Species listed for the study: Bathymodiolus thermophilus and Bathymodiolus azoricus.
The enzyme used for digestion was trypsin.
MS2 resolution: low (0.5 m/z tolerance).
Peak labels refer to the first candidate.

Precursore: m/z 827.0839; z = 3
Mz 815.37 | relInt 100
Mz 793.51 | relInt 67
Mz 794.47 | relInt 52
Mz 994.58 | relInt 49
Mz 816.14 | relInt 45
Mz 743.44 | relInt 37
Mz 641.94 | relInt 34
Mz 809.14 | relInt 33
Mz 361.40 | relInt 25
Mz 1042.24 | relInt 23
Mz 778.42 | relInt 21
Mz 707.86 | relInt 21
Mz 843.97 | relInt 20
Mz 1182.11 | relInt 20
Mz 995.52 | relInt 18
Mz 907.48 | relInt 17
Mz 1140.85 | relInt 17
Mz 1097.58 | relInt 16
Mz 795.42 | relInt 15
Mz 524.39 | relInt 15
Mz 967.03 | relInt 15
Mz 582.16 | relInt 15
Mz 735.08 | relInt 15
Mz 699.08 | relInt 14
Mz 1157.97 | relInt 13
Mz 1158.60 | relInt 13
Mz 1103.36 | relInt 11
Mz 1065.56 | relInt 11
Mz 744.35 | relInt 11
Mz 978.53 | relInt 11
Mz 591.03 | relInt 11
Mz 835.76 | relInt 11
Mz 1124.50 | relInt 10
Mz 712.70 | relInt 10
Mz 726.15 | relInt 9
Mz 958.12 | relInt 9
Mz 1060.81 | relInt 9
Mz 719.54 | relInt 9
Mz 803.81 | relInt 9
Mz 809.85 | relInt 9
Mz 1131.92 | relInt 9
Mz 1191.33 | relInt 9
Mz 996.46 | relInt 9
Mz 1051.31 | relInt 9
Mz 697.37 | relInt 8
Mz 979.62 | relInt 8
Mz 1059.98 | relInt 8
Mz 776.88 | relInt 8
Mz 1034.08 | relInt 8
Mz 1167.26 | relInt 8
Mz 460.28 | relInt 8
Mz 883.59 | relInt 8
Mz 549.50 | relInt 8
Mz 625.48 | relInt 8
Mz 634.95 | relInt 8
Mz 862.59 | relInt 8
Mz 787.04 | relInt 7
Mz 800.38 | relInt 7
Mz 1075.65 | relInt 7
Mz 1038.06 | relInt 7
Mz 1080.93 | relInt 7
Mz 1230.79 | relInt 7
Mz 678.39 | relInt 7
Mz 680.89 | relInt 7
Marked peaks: 361.40 = y3 +TIK; 524.39 = y4 +Y; 625.48 = y5 +T; 793.51 = y7 +PA; 907.48 = y8 +N; 994.58 = y9 +S; 1065.56 = y10 +A; 1097.58 = b10; 549.50 = b10^2; 707.86 = b13^2 +TTD; 743.44 = b14^2 +A; 787.04 = b15^2 +S; 843.97 = b16^2 +N; 1059.98 = b20^2; 1167.26 = b22^2 +TI; 678.39 = y6-H2O; 699.08 = b13-H2O^2; 591.03 = y11^2 or b11-H2O^2; 978.53 = b19^2 or b9-H2O; 995.52 = y9 isotope
Peptide call: VTMSEVVHLTTTDASNPATYTIK
Match confidence: very strong, 99%
Close rivals: -
Formula: C107H175N27O38S; Calculated mass: 2478.2312 Da; Precursor mass error: -0.5 ppm; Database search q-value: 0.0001; Measured neutral mass: 2478.230 Da